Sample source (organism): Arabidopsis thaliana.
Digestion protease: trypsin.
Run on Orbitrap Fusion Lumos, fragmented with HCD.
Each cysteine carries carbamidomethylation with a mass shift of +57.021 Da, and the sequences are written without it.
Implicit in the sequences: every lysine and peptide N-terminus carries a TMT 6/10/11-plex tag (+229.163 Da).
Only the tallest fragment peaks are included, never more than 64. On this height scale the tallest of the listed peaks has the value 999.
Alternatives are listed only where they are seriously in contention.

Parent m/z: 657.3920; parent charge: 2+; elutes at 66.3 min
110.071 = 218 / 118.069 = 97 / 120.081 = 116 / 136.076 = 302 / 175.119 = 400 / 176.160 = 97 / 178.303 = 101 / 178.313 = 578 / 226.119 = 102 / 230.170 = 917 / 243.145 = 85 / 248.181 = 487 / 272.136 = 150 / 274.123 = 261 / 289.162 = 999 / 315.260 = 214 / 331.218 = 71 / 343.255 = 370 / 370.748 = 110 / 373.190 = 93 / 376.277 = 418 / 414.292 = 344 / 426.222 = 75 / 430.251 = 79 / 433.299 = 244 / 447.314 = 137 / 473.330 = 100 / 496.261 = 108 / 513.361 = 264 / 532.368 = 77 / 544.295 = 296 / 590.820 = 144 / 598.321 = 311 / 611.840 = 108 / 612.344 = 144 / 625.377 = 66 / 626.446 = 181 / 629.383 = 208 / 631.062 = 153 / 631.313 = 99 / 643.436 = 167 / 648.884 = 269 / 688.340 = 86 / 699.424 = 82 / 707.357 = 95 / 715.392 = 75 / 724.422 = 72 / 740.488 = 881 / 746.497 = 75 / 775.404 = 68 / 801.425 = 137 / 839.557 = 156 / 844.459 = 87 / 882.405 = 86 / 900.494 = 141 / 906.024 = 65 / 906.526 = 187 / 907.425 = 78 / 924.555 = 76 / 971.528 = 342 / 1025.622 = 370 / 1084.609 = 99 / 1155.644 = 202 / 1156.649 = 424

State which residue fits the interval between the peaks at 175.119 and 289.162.
The spacing of 114.043 matches asparagine (N), whose residue mass is 114.043.

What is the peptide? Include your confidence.
LAVLNVADNR, 0.99

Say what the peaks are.
| m/z | ion |
|---|---|
| 175.119 | y1 |
| 230.170 | tag ion |
| 272.136 | y2-NH3 |
| 289.162 | y2 |
| 315.260 | a1 |
| 343.255 | b1 |
| 414.292 | b2 |
| 513.361 | b3 |
| 626.446 | b4 |
| 648.884 | parent-NH3 2+ |
| 688.340 | y6 |
| 740.488 | b5 |
| 801.425 | y7 |
| 839.557 | b6 |
| 900.494 | y8 |
| 971.528 | y9 |
| 1025.622 | b8 |

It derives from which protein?
Leucine-rich repeat-containing N-terminal plant-type domain-containing protein (AN1_LOCUS13511, A0A654F948), residues 153 to 162; number of other genes with the same peptide: 1.